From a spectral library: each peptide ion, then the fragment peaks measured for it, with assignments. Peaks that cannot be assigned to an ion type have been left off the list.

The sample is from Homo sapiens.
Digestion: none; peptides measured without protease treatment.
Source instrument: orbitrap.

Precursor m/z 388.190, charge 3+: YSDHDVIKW
84.081/17 immonium K-NH3; 86.097/16 immonium L/I; 110.072/11 immonium H; 136.076/100 immonium Y; 159.091/15 immonium W; 205.097/11 y1; 223.108/2 a2; 322.115/2 SDH-H2O internal;
333.192/8 y2; 340.126/3 SDH internal; 352.164/2 HDV internal; 368.121/2 DHD internal; 399.219/5 y6++; 455.152/17 SDHD internal; 465.244/3 HDVI internal; 467.190/3 DHDV internal;
500.248/6 y8++; 660.373/2 y5; 912.466/2 y7
How sure: 0.99